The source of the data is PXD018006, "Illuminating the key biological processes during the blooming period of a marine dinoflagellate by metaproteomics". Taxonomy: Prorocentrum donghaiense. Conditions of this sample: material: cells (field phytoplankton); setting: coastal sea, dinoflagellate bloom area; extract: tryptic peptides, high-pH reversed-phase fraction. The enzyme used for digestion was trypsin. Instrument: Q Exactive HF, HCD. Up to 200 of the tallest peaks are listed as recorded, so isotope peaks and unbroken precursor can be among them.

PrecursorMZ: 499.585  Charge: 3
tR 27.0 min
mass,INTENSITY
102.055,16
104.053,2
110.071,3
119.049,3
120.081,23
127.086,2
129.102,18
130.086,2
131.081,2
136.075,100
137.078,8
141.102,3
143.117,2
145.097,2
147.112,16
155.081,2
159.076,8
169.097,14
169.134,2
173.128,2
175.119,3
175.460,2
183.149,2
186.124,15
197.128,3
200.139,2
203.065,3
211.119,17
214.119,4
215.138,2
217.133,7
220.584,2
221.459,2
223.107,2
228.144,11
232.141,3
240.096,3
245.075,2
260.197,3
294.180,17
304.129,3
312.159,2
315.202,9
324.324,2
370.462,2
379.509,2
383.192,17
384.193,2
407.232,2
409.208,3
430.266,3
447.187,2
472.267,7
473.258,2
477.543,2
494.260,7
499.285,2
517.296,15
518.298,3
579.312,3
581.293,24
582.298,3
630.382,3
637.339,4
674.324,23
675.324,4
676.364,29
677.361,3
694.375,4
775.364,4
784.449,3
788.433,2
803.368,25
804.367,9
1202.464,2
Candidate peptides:
1. ARPFSDELSSM(+15.99)IK (0.99)
Modified residues: oxidation on M11 | Formula: C64H105N17O22S | Explained intensity: 48% | Backbone bonds with an ion: 9 of 12 | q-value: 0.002 | Order taken from the database: A1-R2, P3-F4, S5-D6
Annotation:
imm E: 102.055
imm M: 104.053
imm F: 120.081
y1-H2O: 129.102
y1-NH3: 130.086
y1: 147.112
b2-NH3: 211.119
b2: 228.144
y2: 260.197
y3: 407.232
y4-CH4SO: 430.266
int(PFSD): 447.187
b4: 472.267
y4: 494.260
y5-CH4SO: 517.296
y5-CH4SO isotope: 518.298
y5: 581.293
y5 isotope: 582.298
y6-CH4SO: 630.382
b6: 674.324
b6 isotope: 675.324
y6-H2O: 676.364
y6-H2O isotope: 677.361
y6: 694.375
b7: 803.368
b7 isotope: 804.367